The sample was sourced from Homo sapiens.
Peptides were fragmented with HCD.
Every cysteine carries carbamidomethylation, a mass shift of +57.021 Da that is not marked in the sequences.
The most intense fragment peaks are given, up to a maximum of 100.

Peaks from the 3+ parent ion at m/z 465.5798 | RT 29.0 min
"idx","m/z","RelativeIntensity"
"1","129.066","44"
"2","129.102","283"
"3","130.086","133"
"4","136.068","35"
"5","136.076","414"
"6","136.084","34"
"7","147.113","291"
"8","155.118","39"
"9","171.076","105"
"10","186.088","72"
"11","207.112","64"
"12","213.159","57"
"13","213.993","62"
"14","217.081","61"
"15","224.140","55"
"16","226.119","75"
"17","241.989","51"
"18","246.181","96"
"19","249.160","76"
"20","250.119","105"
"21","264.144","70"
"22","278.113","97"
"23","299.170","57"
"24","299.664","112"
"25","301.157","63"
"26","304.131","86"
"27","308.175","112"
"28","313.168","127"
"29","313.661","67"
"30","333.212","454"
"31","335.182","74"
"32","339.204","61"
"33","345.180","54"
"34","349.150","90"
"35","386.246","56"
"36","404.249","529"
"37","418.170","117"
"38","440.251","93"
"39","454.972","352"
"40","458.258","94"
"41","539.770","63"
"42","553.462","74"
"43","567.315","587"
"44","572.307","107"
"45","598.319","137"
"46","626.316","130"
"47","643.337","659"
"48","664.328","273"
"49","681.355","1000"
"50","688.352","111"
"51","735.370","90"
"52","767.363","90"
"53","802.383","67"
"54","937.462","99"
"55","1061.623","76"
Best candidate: TDKINAANYASVK (almost certain)
Bonds covered: 11 of 12; Source protein: Putative protein-lysine deacylase ABHD14B (ABHD14B, Q96IU4); Species: Homo sapiens; Order taken from the database: T1-D2
Peak annotations: 681.355 [y6], 643.337 [b6], 567.315 [y5], 404.249 [y4], 333.212 [y3], 136.076 [immonium Y], 147.113 [y1], 129.102 [y1-H2O], 664.328 [y6-NH3], 130.086 [y1-NH3], 626.316 [b6-NH3], 313.168 [b6-H2O²⁺], 572.307 [b5], 250.119 [internal NY-CO], 937.462 [y9], 278.113 [internal NY], 246.181 [y2], 458.258 [b4], 440.251 [b4-H2O], 735.370 [y7-NH3], 349.150 [internal ANY], 186.088 [internal NA], 313.661 [b6-NH3²⁺], 217.081 [b2], 299.170 [internal INA], 386.246 [y4-H2O], 345.180 [b3]